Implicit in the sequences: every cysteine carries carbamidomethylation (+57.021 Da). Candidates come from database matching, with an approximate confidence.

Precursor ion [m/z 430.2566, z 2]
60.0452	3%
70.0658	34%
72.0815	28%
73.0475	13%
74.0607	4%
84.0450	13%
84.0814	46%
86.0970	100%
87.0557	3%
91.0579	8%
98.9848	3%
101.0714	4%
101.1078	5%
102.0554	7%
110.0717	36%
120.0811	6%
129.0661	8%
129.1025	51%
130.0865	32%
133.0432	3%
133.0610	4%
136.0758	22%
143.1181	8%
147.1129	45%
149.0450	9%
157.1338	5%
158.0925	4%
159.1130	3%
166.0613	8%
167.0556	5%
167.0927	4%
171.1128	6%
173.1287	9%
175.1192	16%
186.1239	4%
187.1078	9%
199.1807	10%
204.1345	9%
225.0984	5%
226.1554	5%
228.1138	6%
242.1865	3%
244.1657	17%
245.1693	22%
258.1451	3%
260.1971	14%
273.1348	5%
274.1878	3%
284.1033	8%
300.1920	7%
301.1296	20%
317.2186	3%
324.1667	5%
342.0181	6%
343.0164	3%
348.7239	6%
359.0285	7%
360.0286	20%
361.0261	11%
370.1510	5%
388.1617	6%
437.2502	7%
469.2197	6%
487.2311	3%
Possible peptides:
  YHSVIIK	high
Elemental formula: C41H66N10O10; Monoisotopic mass: 858.4963 Da; Precursor error: +2.7 ppm; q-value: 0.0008
Labelled peaks:
60.0452  imm(S)
72.0815  imm(V)
84.0814  imm(K-NH3)
86.0970  imm(L/I)
101.1078  imm(K)
110.0717  imm(H)
129.1025  y_1-H2O
130.0865  y_1-NH3
136.0758  imm(Y)
147.1129  y_1
159.1130  internal SV-CO
187.1078  internal SV
225.0984  internal HS
242.1865  y_2-H2O
260.1971  y_2
273.1348  a_2
300.1920  internal SVI
301.1296  b_2
324.1667  internal HSV
348.7239  y_6^2
370.1510  b_3-H2O
388.1617  b_3
437.2502  internal HSVI
469.2197  b_4-H2O
487.2311  b_4

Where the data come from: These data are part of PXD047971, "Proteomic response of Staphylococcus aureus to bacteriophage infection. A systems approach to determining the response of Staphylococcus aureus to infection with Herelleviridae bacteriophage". Species of origin: Staphylococcus aureus. Sample conditions: strain: SA191REV (sequence type 239); material: cells; medium: LB. The digesting enzyme was trypsin. Recorded on Q Exactive HF.